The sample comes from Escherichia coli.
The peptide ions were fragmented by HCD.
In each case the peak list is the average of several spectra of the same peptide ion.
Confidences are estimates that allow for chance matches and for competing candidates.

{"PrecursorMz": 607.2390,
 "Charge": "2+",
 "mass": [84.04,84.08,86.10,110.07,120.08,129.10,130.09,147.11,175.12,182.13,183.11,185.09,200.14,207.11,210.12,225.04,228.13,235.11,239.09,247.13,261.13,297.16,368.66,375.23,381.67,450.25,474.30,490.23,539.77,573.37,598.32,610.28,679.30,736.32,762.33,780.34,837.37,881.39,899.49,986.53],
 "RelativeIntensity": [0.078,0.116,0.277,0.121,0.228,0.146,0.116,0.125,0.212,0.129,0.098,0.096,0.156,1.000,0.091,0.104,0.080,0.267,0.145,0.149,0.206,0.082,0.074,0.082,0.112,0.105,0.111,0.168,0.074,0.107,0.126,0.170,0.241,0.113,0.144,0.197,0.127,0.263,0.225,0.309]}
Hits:
1. SFTTS[+79.9663]GC[+57.0215]FAR	95%
PTMs: phosphorylation on S5 and carbamidomethylation on C7; Elemental formula: C48H73N14O19PS; Share of listed intensity explained: 38%; Bonds covered: 3 of 9; Source protein: Isochorismate synthase EntC (entC, P0AEJ2); Location: 29-38; Taxon: Escherichia coli; Order taken from the database: S1-F2, T3-S5, G6-A9
Peak assignments: a2 (207.11), b2 (235.11), y8-H3PO4 (881.39), y6-H3PO4 (679.30), imm. F (120.08), y1 (175.12), y7-H3PO4 (780.34), y5 (610.28)